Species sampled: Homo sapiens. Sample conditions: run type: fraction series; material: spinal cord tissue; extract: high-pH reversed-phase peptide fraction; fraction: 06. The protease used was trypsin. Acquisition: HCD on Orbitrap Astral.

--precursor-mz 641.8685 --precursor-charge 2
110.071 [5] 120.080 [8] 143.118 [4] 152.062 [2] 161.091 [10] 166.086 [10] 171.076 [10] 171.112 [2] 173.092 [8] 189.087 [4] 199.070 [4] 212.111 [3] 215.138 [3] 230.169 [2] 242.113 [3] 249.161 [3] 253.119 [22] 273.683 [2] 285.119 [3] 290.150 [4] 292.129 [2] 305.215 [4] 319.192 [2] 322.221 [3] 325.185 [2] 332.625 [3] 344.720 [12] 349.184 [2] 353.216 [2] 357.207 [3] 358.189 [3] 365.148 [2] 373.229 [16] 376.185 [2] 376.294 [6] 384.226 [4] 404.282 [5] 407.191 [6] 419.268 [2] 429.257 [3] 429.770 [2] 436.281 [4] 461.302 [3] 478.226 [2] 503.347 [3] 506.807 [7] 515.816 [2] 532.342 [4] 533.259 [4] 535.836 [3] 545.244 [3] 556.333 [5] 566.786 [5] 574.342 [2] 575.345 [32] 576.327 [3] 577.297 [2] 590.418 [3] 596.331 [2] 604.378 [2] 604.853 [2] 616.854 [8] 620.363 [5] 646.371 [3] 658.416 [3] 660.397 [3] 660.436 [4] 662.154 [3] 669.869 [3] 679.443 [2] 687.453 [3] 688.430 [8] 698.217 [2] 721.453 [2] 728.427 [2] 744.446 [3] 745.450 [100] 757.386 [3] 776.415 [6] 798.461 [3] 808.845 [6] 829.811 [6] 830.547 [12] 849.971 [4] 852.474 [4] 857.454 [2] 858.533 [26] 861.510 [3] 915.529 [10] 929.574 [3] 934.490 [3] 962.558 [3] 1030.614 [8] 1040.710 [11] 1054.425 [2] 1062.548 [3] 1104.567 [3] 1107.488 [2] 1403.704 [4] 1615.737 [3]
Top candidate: (tmtpro)-VGNLGLATSF
Assignment confidence: secure
Competing matches: -
Calculated mass: 1281.7253 Da; Bond coverage: 9 of 9; Order not fixed by the main ion series: none
Ion assignments:
745.450 → b5
575.345 → b3
858.533 → b6
253.119 → y2
166.086 → y1
171.076 → int(TS-H2O)
161.091 → int(TS-CO)
1030.614 → b8
120.080 → immonium F
688.430 → b4
173.092 → int(AT)
407.191 → y4-H2O
404.282 → b1
660.436 → a4
189.087 → int(TS)
143.118 → int(LG-CO)
305.215 → intact tag
461.302 → b2
929.574 → b7
728.427 → b5-NH3
577.297 → y6-H2O
171.112 → int(LG)